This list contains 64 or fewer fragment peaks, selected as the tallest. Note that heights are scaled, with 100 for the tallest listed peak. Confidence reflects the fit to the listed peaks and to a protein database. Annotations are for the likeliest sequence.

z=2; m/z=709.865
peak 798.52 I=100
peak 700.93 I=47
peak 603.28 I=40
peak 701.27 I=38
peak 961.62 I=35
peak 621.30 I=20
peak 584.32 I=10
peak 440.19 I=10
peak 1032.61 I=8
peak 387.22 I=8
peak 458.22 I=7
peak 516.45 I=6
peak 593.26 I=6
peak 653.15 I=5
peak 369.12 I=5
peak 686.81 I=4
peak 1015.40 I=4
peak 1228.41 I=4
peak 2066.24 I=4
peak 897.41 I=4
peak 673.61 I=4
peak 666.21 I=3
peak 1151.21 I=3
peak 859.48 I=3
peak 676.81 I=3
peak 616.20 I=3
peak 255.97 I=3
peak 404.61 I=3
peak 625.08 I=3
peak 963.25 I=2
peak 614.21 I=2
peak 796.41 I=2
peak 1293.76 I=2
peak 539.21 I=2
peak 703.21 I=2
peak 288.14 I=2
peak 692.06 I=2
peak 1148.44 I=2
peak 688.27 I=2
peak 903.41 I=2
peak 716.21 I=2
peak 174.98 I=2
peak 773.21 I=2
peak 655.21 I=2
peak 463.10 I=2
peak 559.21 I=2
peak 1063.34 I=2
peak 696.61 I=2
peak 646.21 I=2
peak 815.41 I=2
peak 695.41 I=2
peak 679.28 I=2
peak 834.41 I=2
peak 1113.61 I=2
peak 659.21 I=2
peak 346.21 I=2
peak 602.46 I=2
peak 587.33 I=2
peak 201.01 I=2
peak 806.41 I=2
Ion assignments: 174.98 [y1] | 288.14 [y2] | 516.45 [y4] | 587.33 [y5] | 798.52 [y7] | 961.62 [y8] | 625.08 [y11++] | 458.22 [b5] | 621.30 [b6] | 903.41 [b9] | 369.12 [b4-H2O] | 440.19 [b5-H2O] | 603.28 [b6-H2O] | 815.41 [b8-NH3] | 1113.61 [b11-H2O] | 593.26 [a6] | 700.93 [precursor-H2O++]
Best match: IGTDAYPNAEVIR
Confidence: 99%
Cleavages seen: 7 of 12
From protein: Electron transfer flavoprotein (dnm_006980, A0A975BGC6)
Protein positions: 60-72
Species: Desulfonema magnum

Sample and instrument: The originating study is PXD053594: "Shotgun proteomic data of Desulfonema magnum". Organism: Desulfonema magnum str. Montpellier. Conditions of this sample: material: cells; medium: benzoate; extract: whole-cell lysate, in-solution tryptic digest (shotgun). Proteolytic enzyme: trypsin. MS/MS acquired on Bruker Daltonics amaZon series. Fragments were measured at unit resolution, so match them within 0.5 m/z.